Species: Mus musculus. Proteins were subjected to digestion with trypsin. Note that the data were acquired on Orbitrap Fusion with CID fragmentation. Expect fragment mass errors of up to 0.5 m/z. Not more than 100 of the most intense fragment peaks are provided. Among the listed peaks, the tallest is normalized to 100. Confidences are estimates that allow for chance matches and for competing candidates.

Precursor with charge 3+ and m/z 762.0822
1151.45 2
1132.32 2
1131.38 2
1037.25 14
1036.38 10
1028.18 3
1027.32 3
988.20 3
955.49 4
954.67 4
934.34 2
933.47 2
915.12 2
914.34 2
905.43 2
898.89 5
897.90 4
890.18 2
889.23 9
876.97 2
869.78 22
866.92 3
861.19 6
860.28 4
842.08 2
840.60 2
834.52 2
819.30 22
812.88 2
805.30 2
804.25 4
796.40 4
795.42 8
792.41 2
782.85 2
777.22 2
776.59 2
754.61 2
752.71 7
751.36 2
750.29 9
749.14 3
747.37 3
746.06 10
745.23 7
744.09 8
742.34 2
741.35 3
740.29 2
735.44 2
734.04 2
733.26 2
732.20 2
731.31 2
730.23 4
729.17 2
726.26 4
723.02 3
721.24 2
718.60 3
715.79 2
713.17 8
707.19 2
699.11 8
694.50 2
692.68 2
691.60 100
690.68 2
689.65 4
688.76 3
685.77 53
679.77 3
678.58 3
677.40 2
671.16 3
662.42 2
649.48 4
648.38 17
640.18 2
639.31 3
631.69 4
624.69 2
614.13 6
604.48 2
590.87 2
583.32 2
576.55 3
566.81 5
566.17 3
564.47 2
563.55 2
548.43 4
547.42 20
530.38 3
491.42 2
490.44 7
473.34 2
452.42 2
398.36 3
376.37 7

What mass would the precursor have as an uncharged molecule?
(m/z − 1.00728) × 3 = 2283.225 Da.

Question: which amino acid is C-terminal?
Lysine, written K.

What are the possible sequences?
VLPFFERPDFQLFTGNK[+229.1629]
Probability: 0.99

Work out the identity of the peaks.
376.37 (y1), 490.44 (y2), 547.42 (y3), 648.38 (y4), 795.42 (y5), 691.60 (y15+++), 819.30 (b13++), 869.78 (b14++), 685.77 (y15-H2O+++ or y15-NH3+++), 889.23 (b15-H2O++ or b7), 1036.38 (y7 or y15++), 491.42 (y2 isotope), 548.43 (y3 isotope), 649.48 (y4 isotope), 796.40 (y5 isotope)

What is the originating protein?
ERO1-like protein alpha (Ero1a, Q8R180), residues 314 to 330.

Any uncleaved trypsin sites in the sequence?
Missed sites: 0.

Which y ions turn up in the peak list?
y1, y2, y3, y4, y5 and y15.